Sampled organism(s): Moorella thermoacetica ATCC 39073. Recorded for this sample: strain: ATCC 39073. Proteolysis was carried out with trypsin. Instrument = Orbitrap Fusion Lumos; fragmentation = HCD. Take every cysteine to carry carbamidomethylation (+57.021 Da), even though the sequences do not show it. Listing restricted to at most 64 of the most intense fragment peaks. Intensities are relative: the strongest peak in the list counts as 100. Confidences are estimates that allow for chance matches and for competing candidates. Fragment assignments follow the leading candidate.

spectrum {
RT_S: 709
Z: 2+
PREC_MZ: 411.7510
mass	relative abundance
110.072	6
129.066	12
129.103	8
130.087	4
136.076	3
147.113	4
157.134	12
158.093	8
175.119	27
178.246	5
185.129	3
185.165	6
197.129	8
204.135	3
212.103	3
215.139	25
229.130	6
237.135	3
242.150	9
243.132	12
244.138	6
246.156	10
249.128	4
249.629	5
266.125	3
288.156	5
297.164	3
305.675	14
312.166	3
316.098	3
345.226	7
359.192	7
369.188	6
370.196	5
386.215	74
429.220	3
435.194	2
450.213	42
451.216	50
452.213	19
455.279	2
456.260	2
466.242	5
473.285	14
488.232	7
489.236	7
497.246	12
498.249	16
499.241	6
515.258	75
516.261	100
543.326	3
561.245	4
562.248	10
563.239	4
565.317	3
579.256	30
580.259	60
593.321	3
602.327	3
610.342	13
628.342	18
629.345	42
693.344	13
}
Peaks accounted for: [(175.119, "y1"), (345.226, "y3"), (473.285, "y4"), (610.342, "y5"), (305.675, "y5²⁺"), (158.093, "y1-NH3"), (456.260, "y4-NH3"), (593.321, "y5-NH3"), (297.164, "y5-NH3²⁺"), (185.165, "a2"), (110.072, "immonium H")]
Peptide candidates: {"LVHQLGR": 0.90}
Modified residues: none | Chemical formula: C36H63N13O9 | Backbone bonds with an ion: 4 of 6 | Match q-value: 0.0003